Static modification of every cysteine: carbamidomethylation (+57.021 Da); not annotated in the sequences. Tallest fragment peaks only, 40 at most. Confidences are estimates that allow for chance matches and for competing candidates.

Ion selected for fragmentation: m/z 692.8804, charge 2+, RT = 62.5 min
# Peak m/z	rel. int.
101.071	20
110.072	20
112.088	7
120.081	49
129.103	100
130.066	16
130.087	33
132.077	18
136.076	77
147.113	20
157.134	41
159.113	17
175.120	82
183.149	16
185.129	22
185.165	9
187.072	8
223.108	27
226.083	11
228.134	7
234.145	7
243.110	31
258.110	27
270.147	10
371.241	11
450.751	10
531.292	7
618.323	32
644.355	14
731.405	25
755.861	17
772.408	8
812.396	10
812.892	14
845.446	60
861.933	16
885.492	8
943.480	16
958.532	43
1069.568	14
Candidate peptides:
- ALNQLNLSNIER - 99%
Elemental formula: C58H101N19O20; Backbone bonds with an ion: 7 of 11; From protein: MATH domain-containing protein (At3g20370, A0A384KW99); Protein positions: 311-322; Taxon: Arabidopsis thaliana; Order not shown by the fragments: A1-L2, N3-Q4, N9-E11
Identified fragments:
- 175.12: y1
- 845.45: y7
- 958.53: y8
- 157.13: a2
- 618.32: y5
- 731.41: y6
- 185.13: b2
- 101.07: imm. Q
- 1069.57: y9-NH3
- 531.29: y4
- 112.09: imm. R-NH3

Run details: Sample: Arabidopsis thaliana. Sample details: strain: Col-0; material: roots; treatment: naphthyl acetic acid; dose: 5 µM; time: 3 days after treatment (17 days growth); medium: 0.3x Murashige and Skoog, 1% sucrose, liquid; extract: anti-GFP co-immunoprecipitation of crosslinked microsomes. Enzyme used for proteolysis: trypsin. These spectra were measured on Q Exactive.